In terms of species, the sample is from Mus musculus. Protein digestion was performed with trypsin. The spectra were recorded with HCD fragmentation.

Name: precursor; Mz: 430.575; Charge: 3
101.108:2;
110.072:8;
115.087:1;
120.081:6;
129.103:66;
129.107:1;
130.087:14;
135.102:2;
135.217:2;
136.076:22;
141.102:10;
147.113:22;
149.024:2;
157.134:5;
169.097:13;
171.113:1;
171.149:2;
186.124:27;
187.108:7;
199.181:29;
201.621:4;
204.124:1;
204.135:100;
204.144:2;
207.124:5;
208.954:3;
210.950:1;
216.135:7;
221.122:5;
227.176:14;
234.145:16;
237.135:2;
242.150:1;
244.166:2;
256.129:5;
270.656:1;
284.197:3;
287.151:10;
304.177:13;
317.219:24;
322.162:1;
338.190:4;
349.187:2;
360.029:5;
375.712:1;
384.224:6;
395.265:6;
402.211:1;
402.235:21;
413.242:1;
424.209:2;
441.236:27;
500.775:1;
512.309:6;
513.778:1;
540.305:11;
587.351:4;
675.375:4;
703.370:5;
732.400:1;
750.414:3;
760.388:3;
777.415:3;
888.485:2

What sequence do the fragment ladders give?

For the precursor at m/z 430.575 in charge state 3+, the neutral mass is 1288.703 Da.

Here is the y series, read from the C-terminus and starting from water plus a proton (19.018):
y1 147.113: +128.095 = K
y2 234.145: +87.032 = S
y4 402.235: +168.090 = tentatively A + P, order unknown
y6 587.351: +185.116 = tentatively G + K, order unknown
y7 750.414: +163.063 = Y
Taking the last y ion from MH+ leaves 539.30 = an unread stretch

b ions: N-terminus first, starting mass one proton (1.007):
b2 304.177: +303.170 = tentatively F + R, order unknown
b3 441.236: +137.059 = H
b4 540.305: +99.069 = V
b5 703.370: +163.065 = Y
b6 760.388: +57.018 = G
b7 888.485: +128.097 = K

Reading, N- to C-terminus: [303.170 Da]HVYGK[168.090 Da]SK (unresolved stretches are given as masses).

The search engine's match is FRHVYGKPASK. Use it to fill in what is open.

- FR: calculated 303.170, observed 303.170
- PA: calculated 168.090, observed 168.090
Whole peptide: calculated 1288.704 Da, measured 1288.703.

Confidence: confident, 99%
Fragment annotation: 101.108 (K immonium); 110.072 (H immonium); 120.081 (F immonium); 129.103 (y1-H2O); 130.087 (y1-NH3); 136.076 (Y immonium); 147.113 (y1); 201.621 (y4^2); 216.135 (y2-H2O); 221.122 (b3^2); 234.145 (y2); 256.129 (PAS internal); 270.656 (b4^2); 287.151 (b2-NH3); 304.177 (b2); 349.187 (YGK internal); 375.712 (y7^2); 384.224 (y4-H2O); 402.235 (y4); 413.242 (a3); 424.209 (b3-NH3); 441.236 (b3); 512.309 (a4); 540.305 (b4); 587.351 (y6); 675.375 (a5); 703.370 (b5); 732.400 (y7-H2O); 750.414 (y7); 760.388 (b6); 888.485 (b7)